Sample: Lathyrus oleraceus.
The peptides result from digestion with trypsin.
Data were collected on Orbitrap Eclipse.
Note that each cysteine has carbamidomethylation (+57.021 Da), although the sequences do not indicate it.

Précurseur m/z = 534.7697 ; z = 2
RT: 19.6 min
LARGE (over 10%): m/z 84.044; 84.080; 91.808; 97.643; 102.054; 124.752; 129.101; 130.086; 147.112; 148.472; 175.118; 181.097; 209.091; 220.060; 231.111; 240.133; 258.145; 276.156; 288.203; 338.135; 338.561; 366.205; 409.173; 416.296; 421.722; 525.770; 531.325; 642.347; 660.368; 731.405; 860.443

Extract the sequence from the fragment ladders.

Converting the precursor at m/z 534.7697 (2+) to neutral mass gives 1067.525 Da.

Beginning at water plus a proton (19.018), read the y ions from the C-terminus:
y1 175.118: +156.100 = R
y2 288.203: +113.085 = L/I
y3 416.296: +128.093 = K
y4 531.325: +115.029 = D
y5 660.368: +129.043 = E
y6 731.405: +71.037 = A
y7 860.443: +129.038 = E
End of the y ladder to MH+: 208.09 = perhaps A + H (order unknown)

We read the b series from the N-terminus, starting from a proton (1.007):
b2 209.091: +208.084 = perhaps A + H (order unknown)
b3 338.135: +129.044 = E
b4 409.173: +71.038 = A

These singly charged ions give only part of the sequence: <208.084>EAEDKLR. Each L may be isoleucine.

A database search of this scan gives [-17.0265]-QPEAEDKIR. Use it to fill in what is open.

[-17.0265]-QP weighs 208.085, for the gap of 208.084.
Peptide mass: 1067.525 Da (calculated).

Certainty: very high
Marked peaks:
338.135,b3
531.325,y4
660.368,y5
102.054,E immonium
731.405,y6
209.091,b2
416.296,y3
175.118,y1
366.205,y6(2+)
181.097,a2
421.722,y7-H2O(2+)
84.080,K-NH3 immonium
84.044,a1
525.770,prec-H2O(2+)
288.203,y2
860.443,y7
409.173,b4
642.347,y5-H2O